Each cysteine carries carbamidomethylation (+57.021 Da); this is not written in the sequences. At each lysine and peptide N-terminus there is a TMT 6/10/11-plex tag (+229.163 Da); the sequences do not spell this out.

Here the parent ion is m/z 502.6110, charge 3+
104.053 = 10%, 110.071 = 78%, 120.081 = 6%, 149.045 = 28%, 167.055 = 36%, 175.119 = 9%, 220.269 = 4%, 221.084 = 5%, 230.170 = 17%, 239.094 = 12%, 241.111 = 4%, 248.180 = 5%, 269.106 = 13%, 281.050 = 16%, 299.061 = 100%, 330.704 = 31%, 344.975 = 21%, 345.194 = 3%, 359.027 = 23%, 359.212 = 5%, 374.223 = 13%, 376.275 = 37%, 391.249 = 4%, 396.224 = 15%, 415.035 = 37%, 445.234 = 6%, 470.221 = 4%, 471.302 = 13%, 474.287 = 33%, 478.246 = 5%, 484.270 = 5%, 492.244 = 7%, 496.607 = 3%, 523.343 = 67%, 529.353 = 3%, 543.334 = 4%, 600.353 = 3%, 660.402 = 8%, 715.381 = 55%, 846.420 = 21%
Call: ELAGDMHFK, high, 99%
Chemical formula: C62[13C]8H110N14[15N]2O18S; Theoretical neutral mass: 1504.8114 Da; Error: -0.1 ppm; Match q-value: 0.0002; Taxon: Oceanidesulfovibrio marinus; Observed mass: 1504.811 Da
Ions assigned: 104.053 Imm-M, 110.071 Imm-H, 120.081 Imm-F, 230.170 intact tag, 241.111 internal-MH-CO, 269.106 internal-MH, 330.704 y3++, 359.212 b1, 376.275 y1, 396.224 y4++, 492.244 b7++, 496.607 prec-H2O+++, 523.343 y2, 543.334 b3, 600.353 b4, 660.402 y3, 715.381 b5, 846.420 b6

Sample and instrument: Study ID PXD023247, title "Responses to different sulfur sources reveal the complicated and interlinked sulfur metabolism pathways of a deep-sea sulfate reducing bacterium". The origin of the sample is Oceanidesulfovibrio marinus. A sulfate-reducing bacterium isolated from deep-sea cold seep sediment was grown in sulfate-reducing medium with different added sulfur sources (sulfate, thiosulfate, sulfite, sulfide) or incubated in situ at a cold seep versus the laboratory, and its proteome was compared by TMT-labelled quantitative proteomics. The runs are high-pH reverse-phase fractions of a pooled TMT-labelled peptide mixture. Sample conditions: run type: fraction series; strain: CS1; material: cells. The protease used was trypsin. Tandem mass spectra were obtained on Q Exactive Plus by means of HCD fragmentation.